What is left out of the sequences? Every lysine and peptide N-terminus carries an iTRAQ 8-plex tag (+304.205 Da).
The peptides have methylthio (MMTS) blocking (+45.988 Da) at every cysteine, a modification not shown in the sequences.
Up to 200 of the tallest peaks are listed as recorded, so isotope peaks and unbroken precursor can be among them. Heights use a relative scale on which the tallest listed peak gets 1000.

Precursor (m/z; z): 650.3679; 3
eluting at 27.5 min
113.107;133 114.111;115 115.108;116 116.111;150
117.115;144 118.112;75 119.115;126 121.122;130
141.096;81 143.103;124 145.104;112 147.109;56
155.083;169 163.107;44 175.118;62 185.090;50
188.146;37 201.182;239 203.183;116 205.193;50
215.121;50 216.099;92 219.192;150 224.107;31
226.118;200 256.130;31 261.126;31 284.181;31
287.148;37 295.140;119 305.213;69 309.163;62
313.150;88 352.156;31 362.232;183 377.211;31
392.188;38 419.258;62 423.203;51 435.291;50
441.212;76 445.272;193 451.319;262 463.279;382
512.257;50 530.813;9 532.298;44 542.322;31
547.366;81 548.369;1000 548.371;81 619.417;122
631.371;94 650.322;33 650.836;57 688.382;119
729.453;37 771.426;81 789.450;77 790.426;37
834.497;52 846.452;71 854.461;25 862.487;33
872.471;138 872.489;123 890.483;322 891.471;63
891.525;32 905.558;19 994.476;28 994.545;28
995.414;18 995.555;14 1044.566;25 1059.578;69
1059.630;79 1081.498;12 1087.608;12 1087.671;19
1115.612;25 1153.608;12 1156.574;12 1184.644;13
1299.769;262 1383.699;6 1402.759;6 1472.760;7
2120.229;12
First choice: GTPAGTTPGASQAPK
Posterior probability: 99%
Other possibilities: none
Mods: only the fixed ones; Formula: C70[13C]14H141N23[15N]2O27; Calculated monoisotopic mass: 1948.0839 Da; Matched intensity: 49%; From protein: Mitotic interactor and substrate of PLK1 (MISP, Q8IVT2); Species: Homo sapiens; Neutral mass: 1948.082 Da
Ion assignments:
* 463.279 = b2
* 890.483 = b7
* 451.319 = y1
* 226.118 = int PAG
* 445.272 = b2-18
* 362.232 = b1
* 116.111 = reporter
* 117.115 = reporter
* 872.471 = b7-18
* 113.107 = reporter
* 121.122 = reporter
* 119.115 = reporter
* 619.417 = y3
* 688.382 = b5
* 115.108 = reporter
* 114.111 = reporter
* 631.371 = b4
* 216.099 = int GAS
* 313.150 = int PGAS
* 548.371 = y2
* 771.426 = b6-18
* 1059.630 = y8
* 789.450 = b6
* 441.212 = int PGASQ
* 118.112 = reporter
* 305.213 = cleaved tag
* 834.497 = y5
* 435.291 = a2
* 729.453 = y4-18
* 256.130 = int TPG
* 542.322 = b3-18
* 1044.566 = b9
* 1115.612 = b10
* 1184.644 = b11-18
* 1087.608 = a10
* 1383.699 = b13-18

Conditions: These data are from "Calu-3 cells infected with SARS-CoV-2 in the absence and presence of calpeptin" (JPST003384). Organism: Homo sapiens. Conditions of this sample: strain: Calu-3; material: cells. Digestion: trypsin. The mass spectrometer used for acquisition was TripleTOF 5600.